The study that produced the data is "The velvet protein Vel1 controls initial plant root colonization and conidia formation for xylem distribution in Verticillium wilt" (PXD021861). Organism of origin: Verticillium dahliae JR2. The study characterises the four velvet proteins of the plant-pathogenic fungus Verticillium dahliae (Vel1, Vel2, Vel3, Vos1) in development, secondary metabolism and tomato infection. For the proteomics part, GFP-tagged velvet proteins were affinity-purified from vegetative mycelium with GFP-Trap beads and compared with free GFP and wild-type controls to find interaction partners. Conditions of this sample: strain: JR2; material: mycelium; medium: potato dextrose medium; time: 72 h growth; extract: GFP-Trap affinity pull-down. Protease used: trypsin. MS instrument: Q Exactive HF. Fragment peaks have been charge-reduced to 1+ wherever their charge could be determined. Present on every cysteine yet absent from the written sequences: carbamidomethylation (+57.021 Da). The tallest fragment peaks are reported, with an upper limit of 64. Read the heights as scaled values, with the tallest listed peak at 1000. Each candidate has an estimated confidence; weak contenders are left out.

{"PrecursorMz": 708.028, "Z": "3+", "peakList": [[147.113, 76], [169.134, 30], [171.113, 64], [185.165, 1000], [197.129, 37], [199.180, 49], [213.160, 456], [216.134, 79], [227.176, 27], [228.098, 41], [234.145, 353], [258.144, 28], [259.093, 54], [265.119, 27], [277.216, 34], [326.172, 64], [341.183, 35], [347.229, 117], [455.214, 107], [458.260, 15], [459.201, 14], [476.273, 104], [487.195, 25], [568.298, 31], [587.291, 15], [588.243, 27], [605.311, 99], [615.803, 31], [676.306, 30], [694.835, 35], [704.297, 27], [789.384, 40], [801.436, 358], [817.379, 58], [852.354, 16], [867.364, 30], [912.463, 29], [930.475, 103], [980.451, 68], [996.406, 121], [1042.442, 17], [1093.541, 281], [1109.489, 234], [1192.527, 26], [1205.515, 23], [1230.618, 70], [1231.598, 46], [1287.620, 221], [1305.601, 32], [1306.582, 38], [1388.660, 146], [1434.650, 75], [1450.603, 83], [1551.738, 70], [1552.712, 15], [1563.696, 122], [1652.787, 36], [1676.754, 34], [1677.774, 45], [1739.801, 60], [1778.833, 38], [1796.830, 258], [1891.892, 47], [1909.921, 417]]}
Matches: {"VILGSTYTGHYEPVEEISK": "99%"}
Matched intensity: 78%
Cleavages seen: 16 of 18
Neutral mass: 2121.062 Da
Order not fixed by the main ion series: V1-I2, P13-V14
Assigned peaks: 147.113 -> y1 | 169.134 -> int(PV-CO) | 171.113 -> int(LG) | 185.165 -> a2 | 197.129 -> int(PV) | 199.180 -> int(IL-CO) | 213.160 -> b2 | 216.134 -> y2-H2O | 227.176 -> int(IL) | 234.145 -> y2 | 258.144 -> int(LGS) | 259.093 -> int(EE) | 265.119 -> int(TY) | 326.172 -> int(EPV) | 347.229 -> y3 | 455.214 -> int(EPVE) | 458.260 -> y4-H2O | 459.201 -> int(YTGH) | 476.273 -> y4 | 487.195 -> int(GHYE) | 568.298 -> int(PVEEI) | 605.311 -> y5 | 615.803 -> y10^2 | 694.835 -> y12^2 | 801.436 -> y7 | 912.463 -> y8-H2O | 930.475 -> y8 | 1093.541 -> y9 | 1287.620 -> y11 | 1388.660 -> y12 | 1551.738 -> y13 | 1652.787 -> y14 | 1739.801 -> y15 | 1778.833 -> y16-H2O | 1796.830 -> y16 | 1891.892 -> y17-H2O | 1909.921 -> y17